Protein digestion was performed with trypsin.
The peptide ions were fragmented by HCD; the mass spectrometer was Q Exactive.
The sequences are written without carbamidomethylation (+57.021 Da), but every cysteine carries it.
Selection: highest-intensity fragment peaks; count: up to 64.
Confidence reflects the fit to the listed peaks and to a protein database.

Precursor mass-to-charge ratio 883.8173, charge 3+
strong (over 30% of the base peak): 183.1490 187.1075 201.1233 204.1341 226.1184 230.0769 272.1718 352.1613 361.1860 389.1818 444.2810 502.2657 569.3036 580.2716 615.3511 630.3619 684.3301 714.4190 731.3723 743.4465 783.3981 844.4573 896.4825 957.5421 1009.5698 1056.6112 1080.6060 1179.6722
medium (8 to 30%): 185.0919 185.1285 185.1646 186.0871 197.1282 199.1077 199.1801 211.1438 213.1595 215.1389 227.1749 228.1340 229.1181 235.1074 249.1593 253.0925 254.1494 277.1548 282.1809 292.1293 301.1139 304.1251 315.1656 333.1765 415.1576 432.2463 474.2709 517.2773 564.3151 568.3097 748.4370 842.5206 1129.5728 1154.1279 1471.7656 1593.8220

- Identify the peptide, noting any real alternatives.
  DVKPGAYILVNDGQVALLVDHVEGK (0.99)

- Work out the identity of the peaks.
  AL internal	185.1285
LV-CO internal	185.1646
GQ internal	186.0871
a2	187.1075
IL-CO internal	199.1801
VE-CO internal	201.1233
y2	204.1341
LV internal	213.1595
PGA internal	226.1184
IL internal	227.1749
QV internal	228.1340
VE internal	229.1181
ND internal	230.0769
AY internal	235.1074
YI-CO internal	249.1593
DH internal	253.0925
YI internal	277.1548
GAY internal	292.1293
DGQ internal	301.1139
y3-H2O	315.1656
y3	333.1765
VDH internal	352.1613
PGAY internal	389.1818
NDGQ internal	415.1576
y4	432.2463
PGAYI internal	502.2657
b6	568.3097
y5	569.3036
PGAYIL internal	615.3511
y6	684.3301
b7	731.3723
y7	783.3981
b8	844.4573
y8	896.4825
b9	957.5421
y9	1009.5698
b10	1056.6112
y10	1080.6060
y22++	1154.1279
y11	1179.6722
y15	1593.8220

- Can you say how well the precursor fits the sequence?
  The calculated m/z is 883.8131, so the error is +4.8 ppm.

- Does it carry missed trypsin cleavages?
  Zero.

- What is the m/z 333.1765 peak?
  That peak, m/z 333.1765, is y3: the last 3 residues (EGK), charge 1+.